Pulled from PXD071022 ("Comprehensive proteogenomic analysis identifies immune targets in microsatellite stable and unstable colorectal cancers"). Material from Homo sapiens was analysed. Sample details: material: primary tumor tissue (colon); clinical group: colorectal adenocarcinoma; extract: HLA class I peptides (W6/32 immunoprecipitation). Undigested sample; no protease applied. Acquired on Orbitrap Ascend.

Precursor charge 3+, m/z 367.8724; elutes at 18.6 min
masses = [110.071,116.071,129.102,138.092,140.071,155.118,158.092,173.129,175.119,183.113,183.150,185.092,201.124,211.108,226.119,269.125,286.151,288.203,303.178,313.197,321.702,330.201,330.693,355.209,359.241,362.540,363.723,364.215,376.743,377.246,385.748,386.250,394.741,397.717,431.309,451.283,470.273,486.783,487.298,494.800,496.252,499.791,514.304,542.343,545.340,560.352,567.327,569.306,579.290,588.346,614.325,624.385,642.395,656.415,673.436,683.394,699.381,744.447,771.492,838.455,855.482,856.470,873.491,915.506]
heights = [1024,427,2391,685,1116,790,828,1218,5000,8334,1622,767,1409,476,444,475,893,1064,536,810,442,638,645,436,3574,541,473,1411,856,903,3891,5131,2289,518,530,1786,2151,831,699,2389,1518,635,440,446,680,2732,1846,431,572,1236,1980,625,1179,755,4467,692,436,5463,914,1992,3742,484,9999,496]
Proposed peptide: EVERTQALR
Confidence in the match: 0.99
Calculated mass: 1100.5938 Da | Mass error: +1.4 ppm | Explained intensity: 39% | Bond coverage: 8 of 8 | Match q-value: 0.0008 | Source protein: Rapamycin-insensitive companion of mTOR (RICTOR, Q6R327) | Measured neutral mass: 1100.595 Da
Annotated peaks:
- y1-NH3+, 158.092
- y1+, 175.119
- a2+, 201.124
- b2-H2O+, 211.108
- y2+, 288.203
- y3+, 359.241
- y6-H2O++, 363.723
- y6-NH3++, 364.215
- y4-NH3+, 470.273
- y8++, 486.783
- y4+, 487.298
- b4-H2O+, 496.252
- y5+, 588.346
- y6+, 744.447
- y7-H2O+, 855.482
- y7-NH3+, 856.470
- y7+, 873.491